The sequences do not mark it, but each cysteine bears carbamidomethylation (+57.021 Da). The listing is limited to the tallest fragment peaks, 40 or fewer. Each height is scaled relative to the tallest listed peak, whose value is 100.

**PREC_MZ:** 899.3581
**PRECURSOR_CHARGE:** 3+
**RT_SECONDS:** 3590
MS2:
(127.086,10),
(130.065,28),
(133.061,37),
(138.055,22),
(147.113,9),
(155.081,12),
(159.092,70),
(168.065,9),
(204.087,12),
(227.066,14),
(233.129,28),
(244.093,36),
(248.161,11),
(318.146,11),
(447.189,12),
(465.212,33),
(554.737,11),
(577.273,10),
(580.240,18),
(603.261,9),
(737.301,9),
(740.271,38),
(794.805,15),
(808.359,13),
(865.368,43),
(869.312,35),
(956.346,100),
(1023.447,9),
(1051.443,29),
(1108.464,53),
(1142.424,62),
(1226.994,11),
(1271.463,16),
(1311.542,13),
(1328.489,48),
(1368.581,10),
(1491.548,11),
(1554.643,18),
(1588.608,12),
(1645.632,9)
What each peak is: {"y1 +K": 147.113, "y2 +T": 248.161, "y4 +GC": 465.212, "y5 +D": 580.240, "y6 +C": 740.271, "y7 +E": 869.312, "y8 +S": 956.346, "y9 +W": 1142.424, "y10 +E": 1271.463, "y11 +G": 1328.489, "y12 +Y": 1491.548, "y13 +P": 1588.608, "y13²⁺": 794.805, "y14 +G": 1645.632, "y20²⁺": 1226.994, "b2 +DQ": 244.093, "b5 +PVH": 577.273, "b6 +C": 737.301, "b7 +Q": 865.368, "b8 +W": 1051.443, "b9 +G": 1108.464, "b9²⁺": 554.737, "b10²⁺ +P": 603.261, "b11 +Y": 1368.581, "b13 +GE": 1554.643, "b2-NH3": 227.066, "a8": 1023.447, "int GP-CO": 127.086, "int GP": 155.081, "int GPY": 318.146, "int PYGE": 447.189, "int PVHCQW": 808.359, "immonium W": 159.092}
Best match: DQPVHCQWGPYGEWSECDGCTK - 99%
Mods: only the fixed ones
Molecular formula: C114H158N32O39S3
Precursor mass error: -0.1 ppm
Explained intensity: 84%
Peptide ends: one end was not made by the enzyme

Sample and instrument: Sampled organism(s): Dicentrarchus labrax. Proteolysis was carried out with trypsin. Spectrometer: Orbitrap Exploris 480.